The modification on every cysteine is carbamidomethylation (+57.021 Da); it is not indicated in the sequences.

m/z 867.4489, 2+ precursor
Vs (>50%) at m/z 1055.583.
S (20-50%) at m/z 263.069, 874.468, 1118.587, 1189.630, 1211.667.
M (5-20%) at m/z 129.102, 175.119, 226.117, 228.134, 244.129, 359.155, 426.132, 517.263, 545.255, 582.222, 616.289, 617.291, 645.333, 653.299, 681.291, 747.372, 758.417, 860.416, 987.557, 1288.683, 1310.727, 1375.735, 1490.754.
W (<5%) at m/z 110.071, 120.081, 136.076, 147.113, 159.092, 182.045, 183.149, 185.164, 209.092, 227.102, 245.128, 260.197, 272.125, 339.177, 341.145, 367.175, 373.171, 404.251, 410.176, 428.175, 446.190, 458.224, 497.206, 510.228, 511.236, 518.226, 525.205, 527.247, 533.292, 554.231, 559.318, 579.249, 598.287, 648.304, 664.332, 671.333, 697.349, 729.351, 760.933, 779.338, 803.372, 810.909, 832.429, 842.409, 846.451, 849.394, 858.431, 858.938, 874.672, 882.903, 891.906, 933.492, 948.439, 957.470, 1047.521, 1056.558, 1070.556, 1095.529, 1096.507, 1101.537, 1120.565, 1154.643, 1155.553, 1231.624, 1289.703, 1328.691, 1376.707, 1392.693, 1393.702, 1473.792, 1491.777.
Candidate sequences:
1. DKDSVAMLPIMEGSLK [secure, 99%]
PTMs: none; Formula: C74H128N18O25S2; Monoisotopic mass: 1732.8739 Da; Intensity explained: 41%; Bond coverage: 13 of 15; Measured neutral mass: 1732.883 Da
Peak assignments:
ion	m/z
y(8)	874.47
y(11)	1189.63
y(10)	1118.59
y(9)	987.56
b(8)	860.42
b(3)	359.16
y(1)-H2O	129.10
b(5)	545.26
y(14)	1490.75
a(5)	517.26
y(12)	1288.68
b(2)-H2O	226.12
y(13)	1375.74
b(6)	616.29
b(2)	244.13
y(1)	147.11
b(5)-H2O	527.25
b(4)	446.19
y(4)	404.25
parent-NH3++	858.94
b(3)-H2O	341.15
y(6)	664.33
b(6)-H2O	598.29
parent-H2O++	858.43
b(8)-H2O	842.41
y(2)	260.20
b(10)	1070.56
b(4)-H2O	428.18
b(9)	957.47
y(5)	533.29
internal DSVA	373.17
b(2)-NH3	227.10
Probably co-isolated: DM(ox)YVGVPTVIGAGGVER (2+), giving y(1) 175.12, b(2) 263.07, b(3) 426.13, b(5) 582.22, y(7) 645.33, b(6) 681.29, y(8) 758.42, y(11) 1055.58, y(13) 1211.67

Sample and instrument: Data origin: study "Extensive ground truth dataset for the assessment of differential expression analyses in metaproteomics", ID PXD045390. The digest was prepared with trypsin. Spectra were recorded on Orbitrap Exploris 480 using HCD fragmentation.